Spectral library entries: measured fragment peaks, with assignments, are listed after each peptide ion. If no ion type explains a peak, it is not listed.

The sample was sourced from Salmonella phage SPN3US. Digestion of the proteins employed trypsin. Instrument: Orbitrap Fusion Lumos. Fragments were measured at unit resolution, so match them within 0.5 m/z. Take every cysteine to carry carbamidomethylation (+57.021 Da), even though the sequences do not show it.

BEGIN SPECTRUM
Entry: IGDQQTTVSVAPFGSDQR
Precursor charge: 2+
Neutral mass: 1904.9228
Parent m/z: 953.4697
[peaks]
120.15; 8 <imm. F>
171.07; 8 <b2>
175.09; 17 <y1>
268.12; 7 <b3-H2O>
286.10; 18 <b3>
303.14; 100 <y2>
397.11; 10 <b4-NH3>
414.15; 14 <b4>
542.23; 6 <b5>
562.27; 14 <y5>
625.28; 7 <b6-H2O>
789.32; 7 <y7-NH3>
806.25; 46 <y7>
860.37; 9 <y8-NH3>
877.35; 37 <y8>
976.31; 14 <y9>
1063.37; 30 <y10>
1162.48; 12 <y11>
1263.48; 9 <y12>
END SPECTRUM
Confidence in the match: 99%

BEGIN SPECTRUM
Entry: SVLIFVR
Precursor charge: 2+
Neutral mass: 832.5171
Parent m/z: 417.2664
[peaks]
120.16; 13 <imm. F>
158.10; 11 <y1-NH3>
159.17; 100 <a2>
169.14; 4 <b2-H2O>
175.19; 80 <y1>
187.16; 31 <b2>
257.13; 9 <y2-NH3>
274.17; 6 <y2>
300.20; 7 <b3>
404.26; 11 <y3-NH3>
421.24; 39 <y3>
534.29; 38 <y4>
647.33; 82 <y5>
648.32; 4 <y5 isotope>
END SPECTRUM
Confidence in the match: 99%

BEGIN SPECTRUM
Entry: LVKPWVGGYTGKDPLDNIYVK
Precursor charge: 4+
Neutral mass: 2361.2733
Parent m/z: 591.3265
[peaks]
129.20; 100 <y1-H2O>
136.16; 78 <imm. Y>
147.19; 38 <y1>
185.29; 75 <a2>
213.29; 33 <b2>
228.26; 31 <y2-H2O>
246.22; 25 <y2>
409.30; 34 <y3>
481.34; 25 <y8^2+>
603.26; 44 <y10^2+>
624.37; 27 <b5>
631.54; 24 <y11^2+>
636.38; 28 <y5>
681.98; 50 <y12^2+>
717.45; 22 <y19^3+>
751.38; 30 <y6>
791.97; 24 <y14^2+>
820.50; 78 <y15^2+>
837.58; 32 <b8>
864.44; 23 <y7>
870.16; 23 <y16^2+>
961.45; 62 <y8>
962.51; 23 <y8 isotope>
1076.46; 25 <y9>
END SPECTRUM
Confidence in the match: 99%

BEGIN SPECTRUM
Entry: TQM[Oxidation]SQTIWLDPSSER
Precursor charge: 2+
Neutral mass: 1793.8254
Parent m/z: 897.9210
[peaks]
157.06; 3 <y1-H2O>
175.05; 11 <y1>
212.18; 2 <b2-H2O>
213.17; 3 <b2-NH3>
230.10; 17 <b2>
304.15; 3 <y2>
359.23; 2 <b3-H2O>
377.17; 6 <b3>
391.24; 3 <y3>
446.14; 8 <b4-H2O>
464.20; 6 <b4>
478.17; 3 <y4>
557.29; 6 <y5-H2O>
574.20; 2 <b5-H2O>
575.22; 100 <y5>
576.17; 8 <y5 isotope>
592.25; 3 <b5>
673.30; 3 <y6-NH3>
675.20; 4 <b6-H2O>
690.28; 12 <y6>
693.16; 3 <b6>
803.41; 8 <y7>
989.35; 29 <y8>
990.46; 5 <y8 isotope>
1102.43; 9 <y9>
END SPECTRUM
Confidence in the match: 99%